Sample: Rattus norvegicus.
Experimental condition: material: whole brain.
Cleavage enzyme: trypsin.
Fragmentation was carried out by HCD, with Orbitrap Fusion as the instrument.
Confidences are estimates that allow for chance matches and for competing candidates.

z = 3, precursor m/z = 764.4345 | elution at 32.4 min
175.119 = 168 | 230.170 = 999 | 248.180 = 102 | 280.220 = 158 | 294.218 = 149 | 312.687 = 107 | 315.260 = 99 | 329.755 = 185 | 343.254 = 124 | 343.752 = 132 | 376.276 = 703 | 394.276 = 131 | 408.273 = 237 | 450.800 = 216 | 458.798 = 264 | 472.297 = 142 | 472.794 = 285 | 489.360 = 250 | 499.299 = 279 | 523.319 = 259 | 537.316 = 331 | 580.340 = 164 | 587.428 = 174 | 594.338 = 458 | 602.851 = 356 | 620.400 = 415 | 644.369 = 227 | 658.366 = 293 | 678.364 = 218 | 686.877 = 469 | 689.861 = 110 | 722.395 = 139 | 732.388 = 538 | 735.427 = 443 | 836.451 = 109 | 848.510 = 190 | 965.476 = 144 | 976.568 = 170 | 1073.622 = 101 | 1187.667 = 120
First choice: (tmt)-K(tmt)VEEENQGAIDMIK(tmt), probability 99%
Mods: a TMT 6/10/11-plex tag on the N-terminus, a TMT 6/10/11-plex tag on K1 and a TMT 6/10/11-plex tag on K14
Calculated mass: 2290.2811 Da
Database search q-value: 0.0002
Protein match: Sperm antigen with calponin homology and coiled-coil domains 1 (Specc1, A0A0G2K5D7)
Protein positions: 496-509
Taxon: Rattus norvegicus
Stretches of unproven order: none
Fragment ions:
175.119 = 168 <?> | 230.170 = 999 <intact tag> | 248.180 = 102 <?> | 280.220 = 158 <?> | 294.218 = 149 <b1++> | 312.687 = 107 <?> | 315.260 = 99 <?> | 329.755 = 185 <?> | 343.254 = 124 <?> | 343.752 = 132 <b2++> | 376.276 = 703 <y1> | 394.276 = 131 <?> | 408.273 = 237 <b3++> | 450.800 = 216 <?> | 458.798 = 264 <?> | 472.297 = 142 <?> | 472.794 = 285 <b4++> | 489.360 = 250 <y2> | 499.299 = 279 <?> | 523.319 = 259 <?> | 537.316 = 331 <b5++> | 580.340 = 164 <?> | 587.428 = 174 <b1> | 594.338 = 458 <b6++> | 602.851 = 356 <?> | 620.400 = 415 <y3> | 644.369 = 227 <?> | 658.366 = 293 <b7++> | 678.364 = 218 <b8-NH3++> | 686.877 = 469 <b8++> | 689.861 = 110 <?> | 722.395 = 139 <b9++> | 732.388 = 538 <?> | 735.427 = 443 <y4> | 836.451 = 109 <b11++> | 848.510 = 190 <y5> | 965.476 = 144 <?> | 976.568 = 170 <y7> | 1073.622 = 101 <b5> | 1187.667 = 120 <b6>